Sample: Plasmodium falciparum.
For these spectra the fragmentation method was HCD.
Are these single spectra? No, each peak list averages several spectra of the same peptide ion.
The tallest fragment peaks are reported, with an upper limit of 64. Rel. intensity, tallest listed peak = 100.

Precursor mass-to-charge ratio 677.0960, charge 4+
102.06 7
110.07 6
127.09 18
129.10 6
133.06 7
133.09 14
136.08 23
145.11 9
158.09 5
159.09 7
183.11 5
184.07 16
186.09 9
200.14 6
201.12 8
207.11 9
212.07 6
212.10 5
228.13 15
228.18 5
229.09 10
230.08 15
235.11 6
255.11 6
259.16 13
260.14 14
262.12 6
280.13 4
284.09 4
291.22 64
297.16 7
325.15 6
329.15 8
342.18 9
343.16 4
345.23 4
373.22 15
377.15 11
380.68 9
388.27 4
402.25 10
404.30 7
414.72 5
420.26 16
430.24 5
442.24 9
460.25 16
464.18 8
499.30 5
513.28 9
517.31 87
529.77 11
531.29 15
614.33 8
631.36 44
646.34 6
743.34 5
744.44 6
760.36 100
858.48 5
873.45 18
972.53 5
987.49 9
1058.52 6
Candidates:
  [iTRAQ4plex]-DISANDINASFNDVLNNINPEK[iTRAQ4plex] - 0.99
Chemical formula: C110[13C]6H185N31[15N]2O41
Share of listed intensity explained: 78%
Order taken from the database: N5-D6, S10-L15
Peaks accounted for: 102.06 -> immonium E, 145.11 -> intact tag, 158.09 -> int(AN-CO), 183.11 -> int(IS-H2O), 186.09 -> int(AN), 200.14 -> int(IN-CO), 201.12 -> int(IS), 207.11 -> int(SF-CO), 212.10 -> int(NP), 228.13 -> int(IN), 229.09 -> int(NN), 230.08 -> int(ND), 235.11 -> int(SF), 259.16 -> y3++, 260.14 -> b1, 262.12 -> int(FN), 291.22 -> y1, 329.15 -> int(NDV), 342.18 -> int(LNN), 343.16 -> int(NDI), 345.23 -> a2, 373.22 -> b2, 377.15 -> int(FND), 402.25 -> y2-H2O, 420.26 -> y2, 442.24 -> b3-H2O, 460.25 -> b3, 464.18 -> int(SFND), 499.30 -> y3-H2O, 513.28 -> b4-H2O, 517.31 -> y3, 531.29 -> b4, 614.33 -> y4-NH3, 631.36 -> y4, 743.34 -> b6-NH3, 744.44 -> y5, 760.36 -> b6, 858.48 -> y6, 873.45 -> b7, 972.53 -> y7, 987.49 -> b8, 1058.52 -> b9